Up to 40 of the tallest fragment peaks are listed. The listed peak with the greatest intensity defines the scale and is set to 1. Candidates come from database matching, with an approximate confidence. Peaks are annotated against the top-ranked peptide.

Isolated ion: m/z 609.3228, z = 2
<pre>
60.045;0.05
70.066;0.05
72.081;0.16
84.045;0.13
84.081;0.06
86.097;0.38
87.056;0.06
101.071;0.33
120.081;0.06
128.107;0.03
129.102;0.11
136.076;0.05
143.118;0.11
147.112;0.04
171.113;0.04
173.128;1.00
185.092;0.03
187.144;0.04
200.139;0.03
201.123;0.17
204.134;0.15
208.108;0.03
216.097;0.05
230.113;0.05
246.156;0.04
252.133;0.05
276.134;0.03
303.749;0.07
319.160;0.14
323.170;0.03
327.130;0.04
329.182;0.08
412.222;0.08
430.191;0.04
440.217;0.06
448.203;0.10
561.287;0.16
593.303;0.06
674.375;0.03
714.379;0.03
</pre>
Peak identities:
147.112  y1 +K
204.134  y2 +G
319.160  y3 +D
448.203  y4 +E
561.287  y5 +L
674.375  y6 +I
201.123  b2 +SI
329.182  b3 +Q
129.102  y1-H2O
430.191  y4-H2O
412.222  b4-H2O
60.045  a1
173.128  a2
216.097  int. TN
230.113  int. QT
84.045  immonium E-H2O
84.081  immonium K-NH3
86.097  immonium L/I
87.056  immonium N
101.071  immonium Q
Best hit: SIQTNILEDGK
Confidence in the match: 0.99
Modifications: none | Molecular formula: C51H88N14O20 | Theoretical neutral mass: 1216.6299 Da | Precursor error: +0.9 ppm | Matched intensity: 75% | Organism: Fructobacillus tropaeoli

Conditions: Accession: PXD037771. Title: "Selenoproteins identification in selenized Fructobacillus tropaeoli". Sample origin: Fructobacillus tropaeoli. Recorded for this sample: strain: CRL 2034; material: cell-free extract; medium: MRSf; time: 24 h growth; extract: size-exclusion chromatography selenium peak fraction, trypsin digest. Enzyme: trypsin. Acquisition: HCD on Q Exactive HF.